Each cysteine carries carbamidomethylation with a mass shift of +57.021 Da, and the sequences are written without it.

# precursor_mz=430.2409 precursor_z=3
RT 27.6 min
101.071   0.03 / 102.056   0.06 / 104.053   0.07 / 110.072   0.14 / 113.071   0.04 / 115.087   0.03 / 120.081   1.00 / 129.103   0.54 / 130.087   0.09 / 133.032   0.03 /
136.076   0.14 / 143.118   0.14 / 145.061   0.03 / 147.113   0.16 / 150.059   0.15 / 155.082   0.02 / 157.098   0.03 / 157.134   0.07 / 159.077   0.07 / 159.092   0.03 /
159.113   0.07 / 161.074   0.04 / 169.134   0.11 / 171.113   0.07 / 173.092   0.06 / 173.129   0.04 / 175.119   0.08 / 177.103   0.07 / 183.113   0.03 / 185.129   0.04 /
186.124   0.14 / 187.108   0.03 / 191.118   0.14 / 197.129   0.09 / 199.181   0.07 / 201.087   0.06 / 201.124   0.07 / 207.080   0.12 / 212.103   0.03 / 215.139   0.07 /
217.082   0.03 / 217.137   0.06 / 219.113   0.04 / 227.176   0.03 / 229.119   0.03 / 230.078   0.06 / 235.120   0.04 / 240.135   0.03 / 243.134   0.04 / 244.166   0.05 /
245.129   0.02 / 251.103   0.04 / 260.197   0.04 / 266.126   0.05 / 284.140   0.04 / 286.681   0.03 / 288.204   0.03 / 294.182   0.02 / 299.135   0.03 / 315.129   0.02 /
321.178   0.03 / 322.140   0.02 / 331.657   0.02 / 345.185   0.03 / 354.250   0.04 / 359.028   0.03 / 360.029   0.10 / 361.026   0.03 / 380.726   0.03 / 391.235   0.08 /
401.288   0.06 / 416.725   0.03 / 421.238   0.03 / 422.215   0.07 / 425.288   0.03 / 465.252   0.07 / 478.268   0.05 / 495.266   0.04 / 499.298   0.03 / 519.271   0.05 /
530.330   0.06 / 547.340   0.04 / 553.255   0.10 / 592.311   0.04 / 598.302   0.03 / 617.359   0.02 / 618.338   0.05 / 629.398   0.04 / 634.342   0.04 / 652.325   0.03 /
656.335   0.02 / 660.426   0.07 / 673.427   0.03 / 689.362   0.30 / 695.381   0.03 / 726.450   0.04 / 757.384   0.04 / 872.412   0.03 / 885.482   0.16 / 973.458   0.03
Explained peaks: y(1) (147.113); y(2) (294.182); y(3) (391.235); y(4) (478.268); y(5) (592.311); y(6) (689.362); y(6)++ (345.185); y(8) (885.482); b(2) (219.113); y(1)-H2O (129.103); y(1)-NH3 (130.087); a(2) (191.118); internal-PNS (299.135); F immonium (120.081)
Top candidate: FAGKPVPNSPFK, very strong
Chemical formula: C62H93N15O15; Explained intensity: 38%; Bond coverage: 8 of 11; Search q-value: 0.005; Protein: Filamin-A-like (LOC116305872, A0A6P8IWE9); Protein positions: 1018-1029

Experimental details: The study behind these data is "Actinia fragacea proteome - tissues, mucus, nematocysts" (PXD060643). Origin (species): Actinia fragacea. Experimental condition: extract: SDT buffer protein extract, trypsin digest. Proteins were subjected to digestion with trypsin. Tandem mass spectra were obtained on Q Exactive HF by means of HCD fragmentation.